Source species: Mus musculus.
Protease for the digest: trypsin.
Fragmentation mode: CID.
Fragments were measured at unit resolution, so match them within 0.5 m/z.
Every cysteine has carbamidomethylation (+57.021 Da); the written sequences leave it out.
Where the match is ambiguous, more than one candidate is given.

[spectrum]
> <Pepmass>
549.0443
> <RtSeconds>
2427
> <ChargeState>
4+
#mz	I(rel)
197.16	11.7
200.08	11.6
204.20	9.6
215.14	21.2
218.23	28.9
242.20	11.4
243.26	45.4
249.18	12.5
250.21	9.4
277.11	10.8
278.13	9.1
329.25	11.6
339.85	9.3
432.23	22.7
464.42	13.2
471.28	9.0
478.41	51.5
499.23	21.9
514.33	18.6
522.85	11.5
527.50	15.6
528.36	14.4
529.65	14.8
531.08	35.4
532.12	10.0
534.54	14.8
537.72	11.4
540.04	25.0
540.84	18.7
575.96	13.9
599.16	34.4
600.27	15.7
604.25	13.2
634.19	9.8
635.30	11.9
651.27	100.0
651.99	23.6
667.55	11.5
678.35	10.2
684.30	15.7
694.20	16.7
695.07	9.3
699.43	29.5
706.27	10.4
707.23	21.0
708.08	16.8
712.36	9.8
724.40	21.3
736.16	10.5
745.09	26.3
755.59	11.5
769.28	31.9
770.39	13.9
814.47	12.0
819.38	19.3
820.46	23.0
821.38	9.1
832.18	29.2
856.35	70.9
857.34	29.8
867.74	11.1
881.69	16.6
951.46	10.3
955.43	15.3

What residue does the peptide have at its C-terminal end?
Lysine, written K.

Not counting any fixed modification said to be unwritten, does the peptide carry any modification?
Modifications to report: none.

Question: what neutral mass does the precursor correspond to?
It is 2192.148 Da, since (m/z − 1.00728) × 4 gives that value.

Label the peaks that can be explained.
218.23 -> y2 | 432.23 -> y4 | 531.08 -> y5 | 678.35 -> y6 | 951.46 -> y9 | 575.96 -> y11++ | 707.23 -> y13++ | 755.59 -> y14++ | 819.38 -> y15++ | 651.27 -> y18+++ | 243.26 -> b2 | 684.30 -> b6 | 832.18 -> b15++ | 881.69 -> b16++ | 514.33 -> y5-NH3 | 215.14 -> a2 | 532.12 -> y5 iso1

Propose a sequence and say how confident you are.
IEAQNKPFDAKSSVFVVDAK, probability 0.99

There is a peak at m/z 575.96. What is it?
Ion y11++ is the peak at m/z 575.96: the last 11 residues (AKSSVFVVDAK), charge 2+.